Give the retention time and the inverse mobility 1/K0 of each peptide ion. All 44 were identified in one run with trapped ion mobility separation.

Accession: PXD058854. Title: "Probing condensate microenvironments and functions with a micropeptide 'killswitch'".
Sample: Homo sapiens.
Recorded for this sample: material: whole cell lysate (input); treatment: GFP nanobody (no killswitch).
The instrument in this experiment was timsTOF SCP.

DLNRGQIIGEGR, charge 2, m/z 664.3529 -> 1/K0 0.960, RT 20.4 min
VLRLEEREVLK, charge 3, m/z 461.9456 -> 1/K0 0.769, RT 25.0 min
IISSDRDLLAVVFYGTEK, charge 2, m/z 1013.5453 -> 1/K0 1.222, RT 52.6 min
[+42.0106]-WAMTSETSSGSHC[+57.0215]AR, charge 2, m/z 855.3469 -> 1/K0 1.031, RT 17.8 min
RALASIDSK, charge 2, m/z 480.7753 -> 1/K0 0.844, RT 14.0 min
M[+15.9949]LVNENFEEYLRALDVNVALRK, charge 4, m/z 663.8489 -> 1/K0 0.894, RT 53.8 min
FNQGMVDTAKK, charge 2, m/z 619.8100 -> 1/K0 0.928, RT 15.3 min
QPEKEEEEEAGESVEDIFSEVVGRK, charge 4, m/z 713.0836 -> 1/K0 0.953, RT 49.7 min
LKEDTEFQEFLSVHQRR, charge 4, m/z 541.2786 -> 1/K0 0.787, RT 34.0 min
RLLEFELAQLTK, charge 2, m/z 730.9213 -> 1/K0 1.050, RT 44.6 min
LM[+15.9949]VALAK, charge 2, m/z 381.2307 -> 1/K0 0.801, RT 24.0 min
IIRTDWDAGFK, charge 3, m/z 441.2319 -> 1/K0 0.742, RT 32.1 min
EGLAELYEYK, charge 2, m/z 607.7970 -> 1/K0 0.927, RT 35.6 min
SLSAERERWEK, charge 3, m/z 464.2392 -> 1/K0 0.719, RT 15.1 min
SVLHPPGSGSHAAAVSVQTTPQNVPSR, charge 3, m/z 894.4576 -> 1/K0 1.031, RT 25.4 min
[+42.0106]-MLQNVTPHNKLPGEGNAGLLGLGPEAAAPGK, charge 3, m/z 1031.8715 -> 1/K0 1.092, RT 47.2 min
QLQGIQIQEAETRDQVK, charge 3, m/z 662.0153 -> 1/K0 0.929, RT 27.5 min
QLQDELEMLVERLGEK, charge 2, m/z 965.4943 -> 1/K0 1.215, RT 58.4 min
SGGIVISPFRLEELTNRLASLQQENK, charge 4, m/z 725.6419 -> 1/K0 0.942, RT 54.1 min
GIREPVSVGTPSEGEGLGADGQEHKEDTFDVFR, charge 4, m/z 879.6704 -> 1/K0 1.097, RT 37.7 min
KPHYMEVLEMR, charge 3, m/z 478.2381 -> 1/K0 0.783, RT 29.4 min
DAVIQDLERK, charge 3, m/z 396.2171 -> 1/K0 0.687, RT 25.8 min
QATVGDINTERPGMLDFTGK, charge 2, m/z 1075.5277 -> 1/K0 1.243, RT 37.6 min
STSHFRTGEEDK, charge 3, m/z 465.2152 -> 1/K0 0.749, RT 10.8 min
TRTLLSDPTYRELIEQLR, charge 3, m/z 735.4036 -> 1/K0 0.965, RT 45.3 min
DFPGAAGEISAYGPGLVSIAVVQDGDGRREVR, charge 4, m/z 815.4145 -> 1/K0 1.019, RT 49.7 min
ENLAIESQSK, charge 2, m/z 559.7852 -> 1/K0 0.878, RT 17.5 min
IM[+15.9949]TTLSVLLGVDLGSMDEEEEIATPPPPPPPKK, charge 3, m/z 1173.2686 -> 1/K0 1.272, RT 58.3 min
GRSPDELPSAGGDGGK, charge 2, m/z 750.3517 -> 1/K0 0.973, RT 14.9 min
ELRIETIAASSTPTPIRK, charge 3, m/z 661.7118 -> 1/K0 0.951, RT 32.8 min
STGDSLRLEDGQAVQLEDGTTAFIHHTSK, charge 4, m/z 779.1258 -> 1/K0 1.002, RT 38.8 min
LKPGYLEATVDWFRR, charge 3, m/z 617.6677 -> 1/K0 0.925, RT 43.8 min
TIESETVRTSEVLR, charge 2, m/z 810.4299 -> 1/K0 1.093, RT 26.7 min
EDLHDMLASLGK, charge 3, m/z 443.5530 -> 1/K0 0.726, RT 43.9 min
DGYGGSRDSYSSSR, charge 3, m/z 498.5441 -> 1/K0 0.814, RT 11.6 min
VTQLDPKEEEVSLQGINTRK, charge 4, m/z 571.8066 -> 1/K0 0.877, RT 30.2 min
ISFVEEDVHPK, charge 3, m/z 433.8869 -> 1/K0 0.740, RT 26.4 min
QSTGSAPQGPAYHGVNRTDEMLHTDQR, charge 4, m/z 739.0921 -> 1/K0 0.993, RT 21.2 min
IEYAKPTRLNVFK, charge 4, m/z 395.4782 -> 1/K0 0.746, RT 28.3 min
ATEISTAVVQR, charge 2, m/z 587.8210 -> 1/K0 0.917, RT 22.5 min
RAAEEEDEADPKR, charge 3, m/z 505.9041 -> 1/K0 0.820, RT 10.7 min
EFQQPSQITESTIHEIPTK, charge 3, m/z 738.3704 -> 1/K0 0.985, RT 35.3 min
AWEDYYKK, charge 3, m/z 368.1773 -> 1/K0 0.684, RT 20.6 min
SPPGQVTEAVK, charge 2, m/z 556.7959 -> 1/K0 0.877, RT 17.1 min